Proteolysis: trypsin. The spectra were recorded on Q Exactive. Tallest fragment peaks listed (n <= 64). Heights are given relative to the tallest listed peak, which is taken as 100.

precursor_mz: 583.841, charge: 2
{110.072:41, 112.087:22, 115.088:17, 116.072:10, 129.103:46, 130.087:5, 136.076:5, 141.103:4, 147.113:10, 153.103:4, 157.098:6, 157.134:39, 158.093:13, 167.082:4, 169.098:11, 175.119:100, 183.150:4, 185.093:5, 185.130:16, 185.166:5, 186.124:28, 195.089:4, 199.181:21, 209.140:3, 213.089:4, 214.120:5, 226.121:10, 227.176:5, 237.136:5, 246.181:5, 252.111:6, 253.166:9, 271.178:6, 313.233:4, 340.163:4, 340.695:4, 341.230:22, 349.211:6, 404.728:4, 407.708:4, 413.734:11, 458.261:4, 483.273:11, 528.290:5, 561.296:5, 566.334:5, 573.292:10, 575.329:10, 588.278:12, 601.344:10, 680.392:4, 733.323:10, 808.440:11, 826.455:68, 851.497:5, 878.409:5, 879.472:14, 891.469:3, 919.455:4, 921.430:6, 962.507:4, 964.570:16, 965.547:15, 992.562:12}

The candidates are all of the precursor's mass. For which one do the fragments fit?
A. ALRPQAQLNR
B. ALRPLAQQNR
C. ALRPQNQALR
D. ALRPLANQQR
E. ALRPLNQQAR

It's C: ALRPQNQALR.

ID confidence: 0.99
Marked peaks: immonium R-NH3 = 112.087; a2 = 157.134; y1-NH3 = 158.093; y1 = 175.119; b2 = 185.130; int PQ = 226.121; y2-NH3 = 271.178; a3 = 313.233; int PQN = 340.163; b6++ = 340.695; b3 = 341.230; b7++ = 404.728; y7++ = 413.734; y8-NH3++ = 483.273; b5 = 566.334; p-NH3++ = 575.329; y5 = 601.344; b6 = 680.392; b7 = 808.440; y7 = 826.455; b8 = 879.472; a9 = 964.570; b9 = 992.562